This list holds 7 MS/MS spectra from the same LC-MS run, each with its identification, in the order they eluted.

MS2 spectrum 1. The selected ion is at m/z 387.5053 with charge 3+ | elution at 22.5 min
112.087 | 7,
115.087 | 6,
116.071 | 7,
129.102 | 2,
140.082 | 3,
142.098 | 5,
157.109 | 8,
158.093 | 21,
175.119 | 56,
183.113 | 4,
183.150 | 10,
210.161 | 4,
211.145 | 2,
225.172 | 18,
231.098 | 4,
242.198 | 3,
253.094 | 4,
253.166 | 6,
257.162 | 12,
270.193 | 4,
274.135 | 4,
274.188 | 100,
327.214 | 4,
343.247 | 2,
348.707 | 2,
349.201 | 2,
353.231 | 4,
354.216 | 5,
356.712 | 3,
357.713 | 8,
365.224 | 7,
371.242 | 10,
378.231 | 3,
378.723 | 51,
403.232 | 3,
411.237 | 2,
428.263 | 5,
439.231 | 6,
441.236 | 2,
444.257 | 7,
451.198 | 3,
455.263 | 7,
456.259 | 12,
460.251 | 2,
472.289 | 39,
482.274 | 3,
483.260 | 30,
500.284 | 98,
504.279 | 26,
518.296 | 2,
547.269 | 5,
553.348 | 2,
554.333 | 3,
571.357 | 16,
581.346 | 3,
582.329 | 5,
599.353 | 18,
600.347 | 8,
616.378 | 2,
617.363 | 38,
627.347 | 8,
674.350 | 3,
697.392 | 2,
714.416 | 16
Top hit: DHQESLM[Oxidation]ER, 90%
Error: +1.1 ppm | Intensity explained: 26% | Protein: Polyphosphate kinase (ppk, P9WHV9)
Ions assigned:
112.087: R-17 immonium
157.109: y1-18
158.093: y1-17
175.119: y1
253.094: b2
274.135: y4-17^2
451.198: y3
500.284: y4-64

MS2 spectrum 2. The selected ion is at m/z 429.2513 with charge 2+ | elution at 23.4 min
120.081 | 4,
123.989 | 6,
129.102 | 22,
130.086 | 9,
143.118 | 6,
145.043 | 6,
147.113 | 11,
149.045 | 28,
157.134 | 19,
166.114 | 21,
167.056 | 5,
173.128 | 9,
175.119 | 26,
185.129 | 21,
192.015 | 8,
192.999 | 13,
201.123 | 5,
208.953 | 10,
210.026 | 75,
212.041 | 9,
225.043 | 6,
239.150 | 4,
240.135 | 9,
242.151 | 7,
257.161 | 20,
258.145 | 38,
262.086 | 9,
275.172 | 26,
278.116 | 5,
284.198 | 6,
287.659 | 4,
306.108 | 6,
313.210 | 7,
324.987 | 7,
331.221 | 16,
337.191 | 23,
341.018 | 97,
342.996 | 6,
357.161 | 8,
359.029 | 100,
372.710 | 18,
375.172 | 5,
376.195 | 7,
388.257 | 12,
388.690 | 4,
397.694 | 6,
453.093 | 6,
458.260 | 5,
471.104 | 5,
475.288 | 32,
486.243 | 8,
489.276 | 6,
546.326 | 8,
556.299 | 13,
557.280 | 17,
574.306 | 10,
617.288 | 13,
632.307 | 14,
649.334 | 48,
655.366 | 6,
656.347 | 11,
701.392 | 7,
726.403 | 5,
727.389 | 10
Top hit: LAVAGDRR, 99%
Error: +0.2 ppm | Intensity explained: 23% | Protein: HTH-type transcriptional regulator MmpR5 (mmpR5, I6Y8F7)
Ions assigned:
157.134: a2
175.119: y1
185.129: b2
242.151: int. AVA
284.198: b3
287.659: y5^2
313.210: y2-18
331.221: y2
337.191: y6^2
372.710: y7^2
486.243: y4-17
556.299: y5-18
557.280: y5-17
574.306: y5
655.366: y6-18
656.347: y6-17
726.403: y7-18
727.389: y7-17

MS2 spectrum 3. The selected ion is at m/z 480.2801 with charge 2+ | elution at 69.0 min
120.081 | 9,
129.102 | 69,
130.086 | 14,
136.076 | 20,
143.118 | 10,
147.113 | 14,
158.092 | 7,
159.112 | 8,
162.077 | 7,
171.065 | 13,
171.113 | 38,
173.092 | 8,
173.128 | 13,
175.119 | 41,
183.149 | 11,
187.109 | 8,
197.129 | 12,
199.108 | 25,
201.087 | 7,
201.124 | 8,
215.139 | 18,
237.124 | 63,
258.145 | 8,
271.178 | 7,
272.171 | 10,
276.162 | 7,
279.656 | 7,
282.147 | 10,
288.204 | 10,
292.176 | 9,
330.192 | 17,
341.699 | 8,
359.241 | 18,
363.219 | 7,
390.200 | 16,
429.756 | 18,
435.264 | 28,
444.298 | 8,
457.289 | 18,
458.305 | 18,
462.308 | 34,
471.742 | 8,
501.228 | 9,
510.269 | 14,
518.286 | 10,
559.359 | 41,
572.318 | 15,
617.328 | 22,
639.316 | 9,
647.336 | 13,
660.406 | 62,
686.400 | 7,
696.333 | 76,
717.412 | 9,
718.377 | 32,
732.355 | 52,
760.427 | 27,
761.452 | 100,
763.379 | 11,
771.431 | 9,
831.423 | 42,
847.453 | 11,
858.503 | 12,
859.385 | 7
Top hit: TPTTTVAIR, 99%
Error: +0.9 ppm | Intensity explained: 32% | Protein: Possible transcriptional regulatory protein (Probably MarR-family) (Rv0042c, P71699)
Ions assigned:
158.092: y1-17
171.113: a2
175.119: y1
199.108: b2
271.178: y2-17
282.147: b3-18
288.204: y2
359.241: y3
429.756: y8^2
458.305: y4
559.359: y5
660.406: y6
761.452: y7
858.503: y8
Probably co-isolated: KVDVQNEK [z=2] - y1 147.113, y3 390.200, y5 617.328, y6 732.355, y7 831.423

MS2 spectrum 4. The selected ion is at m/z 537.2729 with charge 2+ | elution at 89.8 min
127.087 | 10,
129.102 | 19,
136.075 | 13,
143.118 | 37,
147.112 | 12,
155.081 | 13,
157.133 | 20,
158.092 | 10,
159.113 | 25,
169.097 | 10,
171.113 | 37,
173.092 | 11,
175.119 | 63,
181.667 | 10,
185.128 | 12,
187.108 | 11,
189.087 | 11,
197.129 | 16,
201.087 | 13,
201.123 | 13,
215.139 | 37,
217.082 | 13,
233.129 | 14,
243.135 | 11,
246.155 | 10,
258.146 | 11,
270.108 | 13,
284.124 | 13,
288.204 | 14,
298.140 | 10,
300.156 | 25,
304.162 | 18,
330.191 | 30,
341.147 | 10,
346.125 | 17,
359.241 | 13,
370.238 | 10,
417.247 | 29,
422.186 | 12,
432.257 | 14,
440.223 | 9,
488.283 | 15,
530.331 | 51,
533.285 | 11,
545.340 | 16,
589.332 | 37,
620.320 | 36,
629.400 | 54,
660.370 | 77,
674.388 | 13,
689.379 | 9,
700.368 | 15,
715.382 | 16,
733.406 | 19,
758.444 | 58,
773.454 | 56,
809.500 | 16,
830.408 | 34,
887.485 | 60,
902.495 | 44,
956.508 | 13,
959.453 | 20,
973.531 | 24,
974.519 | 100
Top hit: GPDAISGGLMR, 90%
Error: -2.1 ppm | Intensity explained: 13% | Protein: Conserved protein (Rv1191, O05293)
Ions assigned:
127.087: a2
155.081: b2
158.092: y1-17
175.119: y1
270.108: b3
341.147: b4
533.285: y5
620.320: y6
715.382: y7-18
733.406: y7
Probably co-isolated: VAEIATELAR [z=2] - b2 171.113, y2 246.155, b3 300.156, y3 359.241, y4 488.283, y5 589.332, y6 660.370, y7 773.454, y8 902.495, y9 973.531

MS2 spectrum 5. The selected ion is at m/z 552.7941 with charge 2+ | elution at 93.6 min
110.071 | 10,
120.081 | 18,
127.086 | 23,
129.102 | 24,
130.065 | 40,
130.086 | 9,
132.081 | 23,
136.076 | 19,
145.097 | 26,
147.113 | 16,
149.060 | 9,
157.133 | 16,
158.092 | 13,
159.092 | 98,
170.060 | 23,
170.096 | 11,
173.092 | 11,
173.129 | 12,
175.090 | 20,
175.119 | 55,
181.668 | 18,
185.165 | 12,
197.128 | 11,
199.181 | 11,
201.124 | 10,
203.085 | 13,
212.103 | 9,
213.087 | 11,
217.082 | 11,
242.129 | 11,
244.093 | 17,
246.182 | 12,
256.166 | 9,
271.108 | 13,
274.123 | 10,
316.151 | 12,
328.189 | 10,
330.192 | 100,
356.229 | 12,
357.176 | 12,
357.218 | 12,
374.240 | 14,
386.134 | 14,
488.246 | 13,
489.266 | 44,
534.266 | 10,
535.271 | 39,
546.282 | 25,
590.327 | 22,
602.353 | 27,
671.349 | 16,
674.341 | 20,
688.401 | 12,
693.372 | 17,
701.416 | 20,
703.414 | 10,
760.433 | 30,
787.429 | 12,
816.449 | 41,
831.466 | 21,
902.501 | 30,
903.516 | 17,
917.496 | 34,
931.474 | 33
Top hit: AMAAGLSSLAGR, 90%
Error: -1.9 ppm | Intensity explained: 17% | Protein: Ribonuclease E (rne, P71905)
Ions assigned:
158.092: y1-17
175.090: a2
175.119: y1
203.085: b2
274.123: b3
590.327: y6
703.414: y7
760.433: y8
831.466: y9
902.501: y10
Probably co-isolated: WTDVIDQVK [z=2] - y1 147.113, y2 246.182, y3 374.240, y4 489.266, y5 602.353, y6 701.416, y7 816.449, y8 917.496

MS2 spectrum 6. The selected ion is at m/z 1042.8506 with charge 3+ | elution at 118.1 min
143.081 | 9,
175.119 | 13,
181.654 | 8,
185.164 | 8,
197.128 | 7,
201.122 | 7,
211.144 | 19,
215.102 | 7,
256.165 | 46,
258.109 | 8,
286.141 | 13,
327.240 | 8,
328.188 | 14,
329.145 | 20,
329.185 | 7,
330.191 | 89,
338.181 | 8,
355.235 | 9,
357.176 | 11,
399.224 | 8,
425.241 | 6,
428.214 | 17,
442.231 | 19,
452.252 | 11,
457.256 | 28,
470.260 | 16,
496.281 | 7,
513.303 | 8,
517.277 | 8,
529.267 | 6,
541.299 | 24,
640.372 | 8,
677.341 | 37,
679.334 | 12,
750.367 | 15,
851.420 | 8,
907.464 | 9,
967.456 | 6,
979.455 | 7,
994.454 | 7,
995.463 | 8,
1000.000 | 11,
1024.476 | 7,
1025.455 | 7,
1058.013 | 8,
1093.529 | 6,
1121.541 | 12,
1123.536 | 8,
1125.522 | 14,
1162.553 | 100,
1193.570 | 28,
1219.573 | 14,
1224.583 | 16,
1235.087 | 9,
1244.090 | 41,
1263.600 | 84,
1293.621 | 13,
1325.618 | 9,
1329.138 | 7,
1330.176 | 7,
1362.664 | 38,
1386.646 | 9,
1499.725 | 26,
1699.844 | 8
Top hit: AALVDAVTGSGADADLSIHVTPATTDMATAQR, 99%
Error: +0.0 ppm | Intensity explained: 67% | Protein: DNA ligase C (ligC, L0TDE1)
Ions assigned:
143.081: b2
175.119: y1
201.122: int. VT
215.102: int. VD
256.165: b3
258.109: int. ADA
286.141: int. VDA
327.240: a4
328.188: int. LVD
329.185: int. AVTG
338.181: int. SIH
355.235: b4
399.224: int. ALVD
452.252: b5-18
457.256: y4-18
470.260: b5
513.303: a6
529.267: y5-17
541.299: b6
640.372: b7
677.341: y6
750.367: y14^2
994.454: y9
995.463: y9 isotope
1000.000: y19^2
1121.541: y22^2
1162.553: y11
1193.570: y24^2
1235.087: y25-18^2
1244.090: y25^2
1263.600: y12
1293.621: y26^2
1329.138: y27^2
1362.664: y13
1386.646: y28^2
1499.725: y14
1699.844: y16

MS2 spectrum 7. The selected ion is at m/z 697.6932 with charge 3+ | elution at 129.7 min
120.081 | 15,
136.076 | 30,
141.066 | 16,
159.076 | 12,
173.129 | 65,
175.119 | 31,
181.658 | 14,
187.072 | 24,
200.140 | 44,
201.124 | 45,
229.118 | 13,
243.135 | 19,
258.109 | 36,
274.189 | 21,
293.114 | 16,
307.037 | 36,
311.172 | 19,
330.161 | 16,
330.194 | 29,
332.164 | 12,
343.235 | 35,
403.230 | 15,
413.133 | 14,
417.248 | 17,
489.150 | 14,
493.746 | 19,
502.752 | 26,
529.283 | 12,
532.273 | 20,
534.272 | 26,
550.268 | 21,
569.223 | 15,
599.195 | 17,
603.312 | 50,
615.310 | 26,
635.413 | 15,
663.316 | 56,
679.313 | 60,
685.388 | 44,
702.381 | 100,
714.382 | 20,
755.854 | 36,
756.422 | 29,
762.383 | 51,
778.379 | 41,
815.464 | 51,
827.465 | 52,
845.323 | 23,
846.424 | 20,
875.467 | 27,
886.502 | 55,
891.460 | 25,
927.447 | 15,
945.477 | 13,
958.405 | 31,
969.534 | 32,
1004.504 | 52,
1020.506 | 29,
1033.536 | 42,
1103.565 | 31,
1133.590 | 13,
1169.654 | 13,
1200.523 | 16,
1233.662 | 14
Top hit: TVEVTADAASIM[Oxidation]AIVADIER, 99%
Error: +0.6 ppm | Intensity explained: 30% | Protein: Conserved protein TB18.5 (TB18.5, L7N657)
Ions assigned:
173.129: a2
175.119: y1
201.124: b2
332.164: int. IM[Oxidation]A
417.248: y3
532.273: y4
603.312: y5
702.381: y6
815.464: y7
886.502: y8
927.447: b10-18
969.534: y9-64
1033.536: y9
1169.654: y11-64
1233.662: y11
Probably co-isolated: ADAVDDEELLELVEM[Oxidation]EVR [z=3] - b2 187.072, b3 258.109, y2 274.189, y3 403.230, y4 550.268, y5 679.313, y6 778.379, b8 845.323, y7 891.460, b9 958.405, y8 1020.506, y9 1133.590, b11 1200.523

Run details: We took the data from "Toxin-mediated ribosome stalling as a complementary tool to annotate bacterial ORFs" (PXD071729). The sample analysed here came from Mycobacterium tuberculosis H37Rv. Peptides were generated by digestion with trypsin. Acquisition instrument: Orbitrap Eclipse.